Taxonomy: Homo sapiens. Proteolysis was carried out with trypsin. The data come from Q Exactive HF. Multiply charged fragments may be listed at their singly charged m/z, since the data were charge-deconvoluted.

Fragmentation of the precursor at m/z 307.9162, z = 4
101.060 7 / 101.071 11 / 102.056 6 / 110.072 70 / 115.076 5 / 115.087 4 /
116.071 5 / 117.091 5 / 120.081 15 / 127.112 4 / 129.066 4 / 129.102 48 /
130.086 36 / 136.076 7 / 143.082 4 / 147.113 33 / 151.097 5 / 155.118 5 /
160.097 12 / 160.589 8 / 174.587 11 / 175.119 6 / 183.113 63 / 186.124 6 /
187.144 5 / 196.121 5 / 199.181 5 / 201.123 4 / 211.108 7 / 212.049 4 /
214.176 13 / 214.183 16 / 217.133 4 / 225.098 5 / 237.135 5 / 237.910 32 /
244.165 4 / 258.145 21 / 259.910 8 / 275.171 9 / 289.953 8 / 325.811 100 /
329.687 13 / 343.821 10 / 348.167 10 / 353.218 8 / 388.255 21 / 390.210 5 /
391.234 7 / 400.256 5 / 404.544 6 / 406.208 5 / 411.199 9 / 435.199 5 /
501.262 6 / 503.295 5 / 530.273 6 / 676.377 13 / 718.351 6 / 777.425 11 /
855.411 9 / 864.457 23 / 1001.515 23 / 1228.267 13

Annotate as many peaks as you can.
147.11 -> y1 | 391.23 -> y3 | 196.12 -> y3++ | 676.38 -> y5 | 777.43 -> y6 | 864.46 -> y7 | 1001.52 -> y8 | 501.26 -> y8++ | 129.10 -> y1-H2O | 130.09 -> y1-NH3 | 329.69 -> y5-H2O++ | 211.11 -> b2-NH3 | 348.17 -> b3-NH3 | 174.59 -> b3-NH3++ | 435.20 -> b4-NH3 | 411.20 -> b7-NH3++ | 101.07 -> a1 | 530.27 -> int. ERPF | 102.06 -> immonium E | 110.07 -> immonium H | 120.08 -> immonium F

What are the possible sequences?
- QVHSTERPFK [very high]

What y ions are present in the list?
y1, y3, y5, y6, y7 and y8.

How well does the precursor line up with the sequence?
The expected m/z is 307.9163, making the error -0.3 ppm.

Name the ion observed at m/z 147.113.
m/z 147.113, ion y1, the last residue (K), charge 1+.